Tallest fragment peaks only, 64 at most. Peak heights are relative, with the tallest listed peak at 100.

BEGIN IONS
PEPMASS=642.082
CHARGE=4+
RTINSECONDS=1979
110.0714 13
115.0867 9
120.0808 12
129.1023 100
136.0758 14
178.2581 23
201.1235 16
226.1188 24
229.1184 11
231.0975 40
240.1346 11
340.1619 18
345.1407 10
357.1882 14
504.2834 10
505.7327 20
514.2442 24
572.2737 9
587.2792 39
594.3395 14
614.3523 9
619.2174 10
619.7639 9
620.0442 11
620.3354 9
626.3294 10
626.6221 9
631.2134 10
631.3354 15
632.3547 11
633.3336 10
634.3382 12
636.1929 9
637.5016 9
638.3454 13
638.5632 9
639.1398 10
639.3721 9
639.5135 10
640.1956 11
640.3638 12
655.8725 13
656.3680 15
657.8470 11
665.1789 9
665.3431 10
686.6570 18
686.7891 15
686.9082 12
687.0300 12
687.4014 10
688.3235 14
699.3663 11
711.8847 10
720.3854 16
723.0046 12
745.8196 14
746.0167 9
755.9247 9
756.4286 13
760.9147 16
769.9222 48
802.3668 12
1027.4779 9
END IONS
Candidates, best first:
  VEKGDVAFVKHQTVPQNTGGKNPD (good)
PTMs: none; Chemical formula: C111H177N33O37; Calculated mass: 2564.2983 Da; Protein match: Serotransferrin (TF, P02787)
Peaks accounted for:
110.0714,immonium H
120.0808,immonium F
201.1235,a2
229.1184,b2
231.0975,y2
340.1619,int. PQN
345.1407,y3
357.1882,int. GGKN
505.7327,y10-NH3^2
514.2442,y10^2
587.2792,y6
688.3235,y7
699.3663,b7
720.3854,b13^2
760.9147,b14-H2O^2
769.9222,b14^2
802.3668,y8
1027.4779,y10

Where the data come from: The sample was obtained from Homo sapiens. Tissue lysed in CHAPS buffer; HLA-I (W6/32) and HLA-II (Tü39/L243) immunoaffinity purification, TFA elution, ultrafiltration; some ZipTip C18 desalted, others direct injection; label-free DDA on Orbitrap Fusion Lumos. The sample: material: brain tumor tissue; clinical group: medulloblastoma; extract: HLA class II immunoprecipitation (Tü39 and L243). Note that the peptides were measured with no protease digestion. Spectra from Orbitrap Fusion Lumos, fragmentation method HCD.